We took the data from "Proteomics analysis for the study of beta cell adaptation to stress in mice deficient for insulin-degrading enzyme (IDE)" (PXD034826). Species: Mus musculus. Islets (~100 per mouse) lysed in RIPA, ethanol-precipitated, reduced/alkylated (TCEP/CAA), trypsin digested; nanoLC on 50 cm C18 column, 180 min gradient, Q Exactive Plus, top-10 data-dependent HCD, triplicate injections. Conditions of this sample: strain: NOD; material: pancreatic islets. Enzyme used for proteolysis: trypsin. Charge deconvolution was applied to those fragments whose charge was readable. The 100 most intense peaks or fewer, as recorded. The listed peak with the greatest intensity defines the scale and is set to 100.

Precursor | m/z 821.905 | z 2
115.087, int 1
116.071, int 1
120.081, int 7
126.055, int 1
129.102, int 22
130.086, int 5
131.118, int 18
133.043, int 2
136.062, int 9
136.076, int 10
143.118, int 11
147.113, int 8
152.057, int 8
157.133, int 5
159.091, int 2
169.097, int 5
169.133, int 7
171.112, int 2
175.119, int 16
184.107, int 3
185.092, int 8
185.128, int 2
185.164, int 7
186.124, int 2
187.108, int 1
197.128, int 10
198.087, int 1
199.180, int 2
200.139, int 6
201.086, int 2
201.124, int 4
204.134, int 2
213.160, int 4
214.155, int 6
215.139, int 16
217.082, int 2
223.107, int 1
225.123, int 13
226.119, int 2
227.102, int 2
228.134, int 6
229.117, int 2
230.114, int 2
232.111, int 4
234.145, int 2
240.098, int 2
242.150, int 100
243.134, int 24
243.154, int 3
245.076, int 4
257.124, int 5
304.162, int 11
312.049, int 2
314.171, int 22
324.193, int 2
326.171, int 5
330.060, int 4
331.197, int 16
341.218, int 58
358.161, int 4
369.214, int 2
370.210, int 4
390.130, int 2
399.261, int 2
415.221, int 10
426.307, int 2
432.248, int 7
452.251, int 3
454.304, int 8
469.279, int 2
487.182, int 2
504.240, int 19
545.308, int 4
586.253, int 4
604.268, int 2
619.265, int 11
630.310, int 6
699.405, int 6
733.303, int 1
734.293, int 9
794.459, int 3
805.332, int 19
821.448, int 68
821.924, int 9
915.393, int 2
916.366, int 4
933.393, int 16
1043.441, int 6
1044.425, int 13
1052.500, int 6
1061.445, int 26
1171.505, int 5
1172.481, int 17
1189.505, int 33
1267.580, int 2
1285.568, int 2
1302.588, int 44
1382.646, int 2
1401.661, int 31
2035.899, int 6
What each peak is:
ion	m/z
y1	175.119
y2	304.162
y4	504.240
y5	619.265
y6	734.293
y7	805.332
y8	933.393
y9	1061.445
y10	1189.505
y11	1302.588
y12	1401.661
b2	242.150
b3	341.218
b4	454.304
y8-NH3	916.366
y9-H2O	1043.441
y9-NH3	1044.425
y10-H2O	1171.505
y10-NH3	1172.481
y10-H2O++	586.253
y11-NH3	1285.568
b2-NH3	225.123
b3-NH3	324.193
a2	214.155
a4	426.307
int VL-CO	185.164
int QV-CO	200.139
int AE	201.086
int VL	213.160
int QV	228.134
int QQ	257.124
int LQQ	370.210
int QVLQ	469.279
b2 isotope	243.154
Candidates, best first:
- IQVLQQQADDAEER | 99%
Mods: none
Formula: C67H111N21O27
Monoisotopic mass: 1641.7958 Da
Intensity explained: 55%
Backbone bonds with an ion: 11 of 13
Observed mass: 1641.795 Da